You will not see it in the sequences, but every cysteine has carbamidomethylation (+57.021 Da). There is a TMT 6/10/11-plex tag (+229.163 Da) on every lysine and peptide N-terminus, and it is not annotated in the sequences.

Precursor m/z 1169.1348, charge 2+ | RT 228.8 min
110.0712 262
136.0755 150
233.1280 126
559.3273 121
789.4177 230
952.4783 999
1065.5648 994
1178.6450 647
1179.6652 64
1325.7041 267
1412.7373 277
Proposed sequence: ITDTEYLIFSPYVSIHPL 0.90
Formula: C109[13C]4H170N21[15N]O31
Calculated monoisotopic mass: 2336.2507 Da
Mass error: +1.9 ppm
Precursor neutral mass: 2336.255 Da
Order taken from the database: I1-D3, T4-E5, P11-L18
Annotation:
110.0712 262 immonium H
136.0755 150 immonium Y
233.1280 126 ?
559.3273 121 b(3)+
789.4177 230 b(5)+
952.4783 999 b(6)+
1065.5648 994 b(7)+
1178.6450 647 b(8)+
1179.6652 64 ?
1325.7041 267 b(9)+
1412.7373 277 b(10)+

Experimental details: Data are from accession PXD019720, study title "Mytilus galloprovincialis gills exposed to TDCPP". Biological source: Mytilus galloprovincialis. Sample conditions: run type: fraction series; material: gills; mixed conditions: control, solvent control (acetone) and TDCPP 10 µg/L at 7 and 28 days; extract: high pH reversed-phase peptide fraction; fraction: fraction 7. The digestion used trypsin. Instrument used: LTQ Orbitrap Elite.